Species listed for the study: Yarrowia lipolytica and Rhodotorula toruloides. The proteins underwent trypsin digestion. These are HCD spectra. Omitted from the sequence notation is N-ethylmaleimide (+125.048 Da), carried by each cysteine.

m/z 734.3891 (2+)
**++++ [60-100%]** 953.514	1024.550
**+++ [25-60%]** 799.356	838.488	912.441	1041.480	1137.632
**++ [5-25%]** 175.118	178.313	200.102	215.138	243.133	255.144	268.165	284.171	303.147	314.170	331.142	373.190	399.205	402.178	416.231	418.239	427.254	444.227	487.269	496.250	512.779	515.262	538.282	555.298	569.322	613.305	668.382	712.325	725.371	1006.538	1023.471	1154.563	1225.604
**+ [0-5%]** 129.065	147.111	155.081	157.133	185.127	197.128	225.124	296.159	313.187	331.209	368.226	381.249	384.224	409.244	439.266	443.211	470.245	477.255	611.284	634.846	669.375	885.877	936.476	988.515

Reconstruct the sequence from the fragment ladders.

The 2+ precursor ion, m/z 734.3891, has neutral mass 1466.764 Da.

The y series goes from the C-terminus, and its starting value is water plus a proton (19.018):
y1 175.118: +156.100 = R
y? 331.209: +156.091 = maybe R, or G + V; order not shown
y? 418.239: +87.030 = S
y? 555.298: +137.059 = H
y? 668.382: +113.084 = L/I
y? 838.488: +170.106 = maybe A + V, or G + L/I; order not shown
y? 953.514: +115.026 = perhaps D
y? 1024.550: +71.036 = A
y? 1137.632: +113.082 = L/I
Going from the last y ion to the whole peptide (MH+): 330.14 = an unresolved gap

b series, reading in from the N-terminus, initial value a proton (1.007):
b? 129.065: +128.058 = maybe Q, or A + G; order not shown
b? 200.102: +71.037 = A
b? 331.142: +131.040 = M
b? 444.227: +113.085 = L/I
b? 515.262: +71.035 = A

So far the sequence reads [gap 128.058]AMLA[gap 115.026][gap 170.106]LHS[gap 156.091]R, with masses in place of the unread parts. Read L as L or I.

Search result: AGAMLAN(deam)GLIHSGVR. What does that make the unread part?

The gap of 128.058 is AG, calculated 128.059.
The gap of 115.026 is N(deam), calculated 115.027.
The gap of 170.106 is GL, calculated 170.106.
The gap of 156.091 is GV, calculated 156.090.
Calculated mass 1466.766 Da; observed 1466.764 Da.

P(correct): 99%
Labelled peaks: 175.118 (y1+ +R); 331.209 (y3+ +GV); 418.239 (y4+ +S); 555.298 (y5+ +H); 668.382 (y6+ +I); 838.488 (y8+ +GL); 953.514 (y9+ +N(deam)); 477.255 (y9++); 1024.550 (y10+ +A); 512.779 (y10++); 1137.632 (y11+ +L); 569.322 (y11++); 634.846 (y12++ +M); 129.065 (b2+ +AG); 200.102 (b3+ +A); 331.142 (b4+ +M); 444.227 (b5+ +L); 515.262 (b6+ +A); 1006.538 (y10-H2O+); 303.147 (a4+); 416.231 (a5+); 487.269 (a6+); 157.133 (internal LA-CO); 185.127 (internal LA); 373.190 (internal GAML)